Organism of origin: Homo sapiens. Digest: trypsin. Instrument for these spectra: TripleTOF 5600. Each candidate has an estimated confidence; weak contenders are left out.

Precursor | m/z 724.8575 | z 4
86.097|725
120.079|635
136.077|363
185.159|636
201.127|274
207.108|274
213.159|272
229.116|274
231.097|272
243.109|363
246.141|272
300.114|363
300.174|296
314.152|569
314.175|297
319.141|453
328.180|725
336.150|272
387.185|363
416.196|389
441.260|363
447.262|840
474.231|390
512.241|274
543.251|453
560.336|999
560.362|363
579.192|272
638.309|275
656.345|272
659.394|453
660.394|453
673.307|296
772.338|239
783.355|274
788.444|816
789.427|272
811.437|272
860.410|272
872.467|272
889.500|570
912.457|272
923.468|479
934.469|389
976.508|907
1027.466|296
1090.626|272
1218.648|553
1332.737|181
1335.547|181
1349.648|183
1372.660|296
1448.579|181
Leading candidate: LVDISYGGENGFNQAIELSTEVLSNVK 90%
Calculated mass: 2895.4502 Da; Precursor mass error: -17.0 ppm; Explained intensity: 33%; Cleavages seen: 7 of 26; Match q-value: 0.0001; Neutral mass: 2895.401 Da; Order not shown by the fragments: L1-V2, D3-E9, N10-I16, E17-S19, E21-V22, S24-K27
Explained peaks: 86.097 (imm. L/I), 120.079 (imm. F), 136.077 (imm. Y), 213.159 (b2), 319.141 (internal NGF), 447.262 (y4), 560.336 (y5), 788.444 (y7), 872.467 (y8-NH3), 889.500 (y8), 934.469 (b9), 1218.648 (y11)